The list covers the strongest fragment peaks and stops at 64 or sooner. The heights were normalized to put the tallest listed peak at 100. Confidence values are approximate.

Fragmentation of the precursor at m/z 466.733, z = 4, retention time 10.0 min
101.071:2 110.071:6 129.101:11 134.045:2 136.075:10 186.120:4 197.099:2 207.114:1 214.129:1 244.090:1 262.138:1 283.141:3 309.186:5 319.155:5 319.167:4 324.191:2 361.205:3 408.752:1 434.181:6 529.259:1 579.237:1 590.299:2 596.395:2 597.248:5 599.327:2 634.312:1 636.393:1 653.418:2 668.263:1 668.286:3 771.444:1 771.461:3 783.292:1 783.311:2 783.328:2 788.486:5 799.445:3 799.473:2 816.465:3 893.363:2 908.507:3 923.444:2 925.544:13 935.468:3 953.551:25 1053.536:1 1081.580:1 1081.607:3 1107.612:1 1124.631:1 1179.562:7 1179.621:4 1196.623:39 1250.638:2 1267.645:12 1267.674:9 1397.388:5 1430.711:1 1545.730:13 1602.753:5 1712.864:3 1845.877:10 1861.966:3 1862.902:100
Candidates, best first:
#1 GRLLRGHDQYAYDGKD 0.99
Backbone bonds with an ion: 9 of 15 | From protein: HLA class I histocompatibility antigen, B alpha chain (HLA-B, P01889) | Residues: 131-146 | Organism: Homo sapiens | Observed mass: 1862.903 Da
Fragment assignments:
134.05  y1
262.14  y2
319.17  y3
434.18  y4
597.25  y5
668.29  y6
214.13  b2
596.40  b5
653.42  b6
1196.62  b10
1267.67  b11
634.31  b11++
1430.71  b12
1545.73  b13
1602.75  b14
579.24  y5-H2O
197.10  b2-NH3
636.39  b6-NH3
1179.62  b10-NH3
590.30  b10-NH3++
1250.64  b11-NH3
1712.86  b15-H2O
101.07  imm(Q)
110.07  imm(H)
136.08  imm(Y)

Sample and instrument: Sampled organism(s): Homo sapiens. Proteolytic digestion was not part of the sample preparation. MS/MS acquired on TripleTOF 5600.